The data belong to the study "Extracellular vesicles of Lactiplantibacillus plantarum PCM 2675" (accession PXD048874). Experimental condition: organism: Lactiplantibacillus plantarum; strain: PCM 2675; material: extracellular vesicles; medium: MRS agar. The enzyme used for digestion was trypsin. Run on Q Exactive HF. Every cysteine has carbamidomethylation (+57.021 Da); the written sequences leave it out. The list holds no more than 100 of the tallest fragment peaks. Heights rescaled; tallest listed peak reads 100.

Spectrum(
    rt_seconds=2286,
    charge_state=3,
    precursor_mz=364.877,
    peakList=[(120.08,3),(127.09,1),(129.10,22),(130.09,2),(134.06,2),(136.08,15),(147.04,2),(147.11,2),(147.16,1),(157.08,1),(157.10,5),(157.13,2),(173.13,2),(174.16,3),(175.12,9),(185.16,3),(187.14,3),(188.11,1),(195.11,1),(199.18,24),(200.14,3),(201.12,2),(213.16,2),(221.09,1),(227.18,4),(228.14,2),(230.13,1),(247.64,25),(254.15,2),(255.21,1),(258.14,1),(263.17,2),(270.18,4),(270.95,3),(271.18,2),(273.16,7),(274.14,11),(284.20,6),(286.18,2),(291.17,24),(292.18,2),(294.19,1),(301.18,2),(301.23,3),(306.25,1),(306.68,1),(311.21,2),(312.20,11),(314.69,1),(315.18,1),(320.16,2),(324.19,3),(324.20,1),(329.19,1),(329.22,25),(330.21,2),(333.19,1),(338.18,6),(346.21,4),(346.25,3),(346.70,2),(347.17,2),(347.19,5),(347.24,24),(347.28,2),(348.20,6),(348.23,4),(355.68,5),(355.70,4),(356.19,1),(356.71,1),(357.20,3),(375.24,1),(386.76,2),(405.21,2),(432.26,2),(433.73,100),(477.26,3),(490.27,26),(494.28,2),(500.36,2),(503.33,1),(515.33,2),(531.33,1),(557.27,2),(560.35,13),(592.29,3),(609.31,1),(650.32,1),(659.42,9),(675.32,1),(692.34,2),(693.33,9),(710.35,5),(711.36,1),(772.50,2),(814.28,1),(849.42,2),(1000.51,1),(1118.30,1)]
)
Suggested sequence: LLGVTDYRR
ID confidence: weak, 50%
Close rivals: LIGVTDYRR, weak, 50%
Mass alone cannot separate the I and L versions.
Neutral mass: 1091.609 Da
Labelled peaks under the best match:
| m/z | ion |
|---|---|
| 129.10 | internal GV-CO |
| 136.08 | immonium Y |
| 157.10 | internal GV |
| 173.13 | internal VT-CO |
| 175.12 | y1+ |
| 199.18 | a2+ |
| 201.12 | internal VT |
| 227.18 | b2+ |
| 247.64 | y3++ |
| 258.14 | internal GVT |
| 270.18 | internal LGV |
| 284.20 | b3+ |
| 347.17 | y5-NH3++ |
| 355.68 | y5++ |
| 405.21 | y6++ |
| 433.73 | y7++ |
| 477.26 | y3-NH3+ |
| 490.27 | y8++ |
| 494.28 | y3+ |
| 592.29 | y4-NH3+ |
| 609.31 | y4+ |
| 692.34 | y5-H2O+ |
| 693.33 | y5-NH3+ |
| 849.42 | y7-NH3+ |